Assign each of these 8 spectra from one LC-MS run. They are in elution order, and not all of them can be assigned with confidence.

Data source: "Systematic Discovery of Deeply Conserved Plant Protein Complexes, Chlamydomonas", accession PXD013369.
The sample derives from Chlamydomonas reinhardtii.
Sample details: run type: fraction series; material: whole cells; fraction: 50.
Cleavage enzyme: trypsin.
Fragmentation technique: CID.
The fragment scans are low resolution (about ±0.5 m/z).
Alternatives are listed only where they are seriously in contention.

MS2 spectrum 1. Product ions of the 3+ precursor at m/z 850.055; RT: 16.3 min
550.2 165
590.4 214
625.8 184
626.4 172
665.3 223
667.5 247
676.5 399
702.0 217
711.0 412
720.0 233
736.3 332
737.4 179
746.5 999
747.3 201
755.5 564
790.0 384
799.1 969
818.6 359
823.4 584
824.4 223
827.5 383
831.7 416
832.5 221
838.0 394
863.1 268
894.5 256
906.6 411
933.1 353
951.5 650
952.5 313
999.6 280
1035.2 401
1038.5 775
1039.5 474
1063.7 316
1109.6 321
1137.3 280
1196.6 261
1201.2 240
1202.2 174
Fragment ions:
  550.2 y5
  665.3 y6
  736.3 y7
  823.4 y8
  894.5 y9
  951.5 y10
  1038.5 y11
  1109.6 y12
  1196.6 y13
  590.4 b14^2
  625.8 b15^2
  676.5 b16^2
  720.0 b17^2
  755.5 b18^2
  799.1 b19^2
  827.5 b20^2
  863.1 b21^2
  906.6 b22^2
  1035.2 b25^2
  1063.7 b26^2
  1137.3 b27^2
  1201.2 b28^2
  667.5 b16-H2O^2
  999.6 b24^2 or y22-H2O^2
  737.4 y7 iso1
  824.4 y8 iso1
  952.5 y10 iso1
  1039.5 y11 iso1
Match: SASAGSAHHASSGAATSASGASADAGFQK picked at isotope +1
Chance of being right: 99%

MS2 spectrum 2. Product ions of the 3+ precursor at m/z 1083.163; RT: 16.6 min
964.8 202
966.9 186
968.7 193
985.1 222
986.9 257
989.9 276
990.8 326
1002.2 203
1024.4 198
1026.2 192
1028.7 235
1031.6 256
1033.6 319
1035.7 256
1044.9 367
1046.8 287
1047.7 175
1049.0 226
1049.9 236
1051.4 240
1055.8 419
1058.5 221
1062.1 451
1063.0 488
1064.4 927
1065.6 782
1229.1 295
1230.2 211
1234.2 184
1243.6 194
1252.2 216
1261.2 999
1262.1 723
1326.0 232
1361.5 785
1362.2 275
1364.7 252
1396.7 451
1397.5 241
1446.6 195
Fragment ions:
  1049.9 y23^2
  1261.2 y27^2
  1326.0 y28^2
  1361.5 y29^2
  1396.7 y30^2
  1446.6 y31^2
  1035.7 y34^3
Match: AAAAAVAAEPHSTSTSTGSSTSANGAHASSM(+15.99)ASAGR picked at isotope +1
Chance of being right: 55%
Alternatives: anything else (prob. 45%)

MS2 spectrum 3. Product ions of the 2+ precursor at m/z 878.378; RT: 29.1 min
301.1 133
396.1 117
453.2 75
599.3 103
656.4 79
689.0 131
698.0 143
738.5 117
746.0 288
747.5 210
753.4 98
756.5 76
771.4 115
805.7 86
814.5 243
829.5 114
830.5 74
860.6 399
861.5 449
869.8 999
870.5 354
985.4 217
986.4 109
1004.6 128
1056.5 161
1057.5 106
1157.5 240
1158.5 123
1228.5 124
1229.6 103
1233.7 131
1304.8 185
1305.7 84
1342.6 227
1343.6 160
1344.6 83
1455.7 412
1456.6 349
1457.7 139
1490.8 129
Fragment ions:
  985.4 y8
  1056.5 y9
  1157.5 y10
  1228.5 y11
  1342.6 y12
  1455.7 y13
  301.1 b2
  599.3 b5
  771.4 b7
  396.1 b3-H2O
  753.4 b7-H2O
  869.8 precursor-H2O^2
  986.4 y8 iso1
  1057.5 y9 iso1
  1158.5 y10 iso1
  1229.6 y11 iso1
  1343.6 y12 iso1
  1456.6 y13 iso1
Match: HYLNATAGTC(+57.02)EEMMK
Chance of being right: 99%

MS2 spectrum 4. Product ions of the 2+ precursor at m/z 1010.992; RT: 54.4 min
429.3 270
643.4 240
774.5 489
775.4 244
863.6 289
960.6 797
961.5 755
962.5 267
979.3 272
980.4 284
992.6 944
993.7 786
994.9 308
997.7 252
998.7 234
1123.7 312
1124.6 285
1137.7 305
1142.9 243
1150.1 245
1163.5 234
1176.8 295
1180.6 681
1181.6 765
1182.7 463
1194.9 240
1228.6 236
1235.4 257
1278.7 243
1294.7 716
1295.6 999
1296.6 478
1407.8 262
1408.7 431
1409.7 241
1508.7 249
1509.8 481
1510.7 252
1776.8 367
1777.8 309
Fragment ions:
  429.3 y4
  643.4 y6
  774.5 y7
  960.6 y8
  1123.7 y9
  1180.6 y10
  1294.7 y11
  1407.8 y12
  1508.7 y13
  1163.5 y10-NH3
  1228.6 b10-NH3
  775.4 y7 iso1
Match: LYAYTLNGYWMDVGQPK picked at isotope +2
Chance of being right: 85%
Alternatives: LYAYTLN(+0.98)GYWMDVGQPK picked at isotope +1 (prob. 10%)

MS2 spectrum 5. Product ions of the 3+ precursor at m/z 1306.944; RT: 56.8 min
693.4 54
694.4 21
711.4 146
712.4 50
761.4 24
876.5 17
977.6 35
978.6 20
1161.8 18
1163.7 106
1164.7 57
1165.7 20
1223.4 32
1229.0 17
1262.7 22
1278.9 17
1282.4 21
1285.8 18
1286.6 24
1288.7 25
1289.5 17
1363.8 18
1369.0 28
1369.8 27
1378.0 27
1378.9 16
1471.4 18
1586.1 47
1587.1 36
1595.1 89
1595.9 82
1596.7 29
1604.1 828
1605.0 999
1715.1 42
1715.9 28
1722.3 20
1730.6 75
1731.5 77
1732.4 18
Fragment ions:
  761.4 y7
  977.6 y9
  1262.7 y11
  1605.0 y31^2
  711.4 b7
  693.4 b7-H2O
  1163.7 y10 or b11
  712.4 b7 iso1
  978.6 y9 iso1
Match: MTPQPGVPPEECGAAVAAESSTGTWTTVWTDGLTSLDR
Chance of being right: 60%
Alternatives: anything else (prob. 40%)

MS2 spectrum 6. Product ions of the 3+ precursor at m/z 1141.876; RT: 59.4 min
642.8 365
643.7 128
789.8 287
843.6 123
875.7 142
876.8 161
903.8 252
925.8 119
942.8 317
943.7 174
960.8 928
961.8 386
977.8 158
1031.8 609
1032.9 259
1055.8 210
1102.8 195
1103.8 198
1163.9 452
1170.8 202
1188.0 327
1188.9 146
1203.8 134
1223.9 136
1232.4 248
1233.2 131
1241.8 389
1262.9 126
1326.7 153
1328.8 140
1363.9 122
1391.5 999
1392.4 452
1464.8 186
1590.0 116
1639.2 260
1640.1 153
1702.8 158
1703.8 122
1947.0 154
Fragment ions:
  642.8 y6
  789.8 y7
  903.8 y8
  960.8 y9
  1031.8 y10
  1102.8 y11
  1203.8 y12
  1590.0 y16
  843.6 b9
  942.8 b10
  1055.8 b11
  1170.8 b12
  1328.8 b14
  1702.8 b17
  1947.0 b19
  1391.5 b28^2
  1639.2 b33^2
  925.8 b10-NH3
  1188.0 b24-H2O^2
  1232.4 b25^2 or y24-H2O^2
  643.7 y6 iso1
  943.7 b10 iso1
  961.8 y9 iso1
  1032.9 y10 iso1
  1703.8 b17 iso1
Match: AEATDVANAVLDGTDC(+57.02)VMLSGETAAGNFPVEAVK picked at isotope +1
Chance of being right: 90%

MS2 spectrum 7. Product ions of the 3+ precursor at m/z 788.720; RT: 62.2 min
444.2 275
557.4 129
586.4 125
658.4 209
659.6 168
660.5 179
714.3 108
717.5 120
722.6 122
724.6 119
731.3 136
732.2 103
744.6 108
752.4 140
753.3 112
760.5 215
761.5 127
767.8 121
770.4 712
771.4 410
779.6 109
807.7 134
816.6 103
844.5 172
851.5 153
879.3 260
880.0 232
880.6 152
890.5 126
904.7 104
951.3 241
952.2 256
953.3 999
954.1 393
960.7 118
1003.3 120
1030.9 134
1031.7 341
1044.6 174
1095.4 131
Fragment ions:
  444.2 y4
  557.4 y5
  658.4 y6
  890.5 y8
  586.4 y11^2
  724.6 y13^2
  816.6 y15^2
  1031.7 y19^2
  731.3 b7
  844.5 b8
  1044.6 b10
  714.3 b7-NH3
  951.3 b18-H2O^2
Match: GNEMAEVLAEFPALTMTLPDGR picked at isotope +2
Chance of being right: 99%

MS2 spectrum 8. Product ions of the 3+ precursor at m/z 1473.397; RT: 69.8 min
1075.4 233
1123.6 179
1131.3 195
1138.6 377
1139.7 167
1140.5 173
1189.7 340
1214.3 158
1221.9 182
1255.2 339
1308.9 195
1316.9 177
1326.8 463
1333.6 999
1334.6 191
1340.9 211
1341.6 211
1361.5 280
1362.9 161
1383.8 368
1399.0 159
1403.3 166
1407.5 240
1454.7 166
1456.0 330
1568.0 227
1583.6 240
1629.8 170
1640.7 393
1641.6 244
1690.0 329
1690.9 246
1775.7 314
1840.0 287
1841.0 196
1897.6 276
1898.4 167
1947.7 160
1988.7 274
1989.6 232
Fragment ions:
  1138.6 y10
  1140.5 y20^2
  1189.7 y21^2
  1255.2 y22^2
  1361.5 y24^2
  1583.6 y28^2
  1775.7 y32^2
  1840.0 y33^2
  1897.6 y34^2
  1131.3 y20-H2O^2
  1640.7 y29^2 or b30^2
  1139.7 y10 iso1
Match: IAVELVDEGLVDEDEAVLMVEPGHLDQ(+0.98)LLHPQFANEAAYK
Chance of being right: 35%
Alternatives: IAVELVDEGLVDEDEAVLMVEPGHLDQLLHPQFAN(+0.98)EAAYK (prob. 25%); IAVELVDEGLVDEDEAVLMVEPGHLDQLLHPQ(+0.98)FANEAAYK (prob. 10%); anything else (prob. 30%)